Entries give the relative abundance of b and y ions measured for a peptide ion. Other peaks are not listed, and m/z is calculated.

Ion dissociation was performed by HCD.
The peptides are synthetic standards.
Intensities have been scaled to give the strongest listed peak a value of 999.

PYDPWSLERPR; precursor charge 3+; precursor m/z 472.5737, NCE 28
(175.119,17) = y1+; (214.640,9) = y3++; (261.123,71) = b2+
(272.172,12) = y2+; (376.150,118) = b3+; (379.219,8) = y6++
(428.273,24) = y3+; (472.259,119) = y7++; (520.785,999) = y8++
(578.299,518) = y9++; (659.831,560) = y10++; (757.432,15) = y6+

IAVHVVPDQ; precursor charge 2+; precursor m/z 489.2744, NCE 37
(147.076,436) = y1+; (185.128,72) = b2+; (260.666,17) = b5++
(262.103,197) = y2+; (284.197,32) = b3+; (310.200,8) = b6++
(359.156,301) = y3+; (421.256,835) = b4+; (458.225,19) = y4+
(520.324,999) = b5+; (619.393,401) = b6+; (694.352,4) = y6+
(716.445,7) = b7+; (793.420,3) = y7+; (831.472,63) = b8+
(864.457,3) = y8+

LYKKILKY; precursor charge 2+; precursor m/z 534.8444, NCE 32
(182.081,416) = y1+; (277.155,200) = b2+; (310.176,499) = y2+
(396.771,304) = y6++; (405.250,80) = b3+; (423.260,198) = y3+
(444.307,770) = b7++; (478.302,597) = y7++; (533.345,306) = b4+
(536.344,186) = y4+; (646.429,634) = b5+; (664.439,544) = y5+
(759.513,373) = b6+; (792.534,999) = y6+; (887.608,44) = b7+
(955.598,364) = y7+